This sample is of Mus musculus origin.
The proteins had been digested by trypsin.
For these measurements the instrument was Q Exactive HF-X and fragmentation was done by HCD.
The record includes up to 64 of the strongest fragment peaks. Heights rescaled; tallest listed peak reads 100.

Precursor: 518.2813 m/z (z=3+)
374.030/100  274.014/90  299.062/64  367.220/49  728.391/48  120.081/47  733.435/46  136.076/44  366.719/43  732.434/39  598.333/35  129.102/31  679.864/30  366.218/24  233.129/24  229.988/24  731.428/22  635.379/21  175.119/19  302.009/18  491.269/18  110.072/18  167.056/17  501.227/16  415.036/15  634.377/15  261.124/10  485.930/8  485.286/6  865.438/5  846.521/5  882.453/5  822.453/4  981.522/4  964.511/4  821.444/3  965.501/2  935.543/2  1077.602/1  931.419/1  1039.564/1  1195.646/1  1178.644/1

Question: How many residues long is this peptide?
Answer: Number of residues: 13.

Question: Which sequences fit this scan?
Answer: {"PPYTIVYFPSRGR": "high, 99%"}

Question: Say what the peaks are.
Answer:
- 120.081: Imm-F
- 136.076: Imm-Y
- 175.119: y1
- 485.930: y12+++
- 491.269: y8++
- 598.333: y10++
- 679.864: y11++
- 728.391: y12++
- 865.438: y7-NH3
- 882.453: y7
- 964.511: y8-NH3
- 981.522: b8
- 1077.602: y9-NH3
- 1178.644: y10-NH3
- 1195.646: y10